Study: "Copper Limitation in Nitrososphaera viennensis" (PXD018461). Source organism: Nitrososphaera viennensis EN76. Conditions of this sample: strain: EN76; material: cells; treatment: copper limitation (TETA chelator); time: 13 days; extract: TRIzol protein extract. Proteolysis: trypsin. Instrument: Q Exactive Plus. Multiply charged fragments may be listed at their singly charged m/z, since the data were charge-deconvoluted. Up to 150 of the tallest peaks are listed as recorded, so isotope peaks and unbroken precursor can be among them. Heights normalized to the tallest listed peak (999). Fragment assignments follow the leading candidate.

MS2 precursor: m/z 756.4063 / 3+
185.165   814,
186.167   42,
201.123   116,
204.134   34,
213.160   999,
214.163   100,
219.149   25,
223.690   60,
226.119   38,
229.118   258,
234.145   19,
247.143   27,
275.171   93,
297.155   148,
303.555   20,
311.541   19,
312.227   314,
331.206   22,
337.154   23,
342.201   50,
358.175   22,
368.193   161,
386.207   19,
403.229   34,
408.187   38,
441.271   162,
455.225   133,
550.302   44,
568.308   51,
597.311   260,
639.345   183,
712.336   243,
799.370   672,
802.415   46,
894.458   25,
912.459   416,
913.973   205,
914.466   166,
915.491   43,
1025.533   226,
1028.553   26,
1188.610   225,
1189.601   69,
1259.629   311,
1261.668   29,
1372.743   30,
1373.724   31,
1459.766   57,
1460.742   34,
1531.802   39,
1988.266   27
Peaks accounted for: b2 (213.16) | a2 (185.17) | y8 (799.37) | y9 (912.46) | b3 (312.23) | y12 (1259.63) | y6 (597.31) | int VE (229.12) | y7 (712.34) | y10 (1025.53) | y11 (1188.61) | y19++ (913.97) | b4 (441.27) | int PAGAA (368.19) | int PAGA (297.16) | int PAGAAS (455.23) | int SL (201.12) | b2 M+1 (214.16) | y3 (275.17) | y14 (1459.77) | a2 M+1 (186.17) | int PAG (226.12) | y2 (204.13) | y4 (403.23) | y4-NH3 (386.21)
First choice: LVVEPAGAASLAYLLSN[Deamidated]GHQAGK (almost certain, 99%)
Calculated mass: 2266.1957 Da
Error: +0.6 ppm
Matched intensity: 84%
Bond coverage: 14 of 22
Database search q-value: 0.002
Species: Nitrososphaera viennensis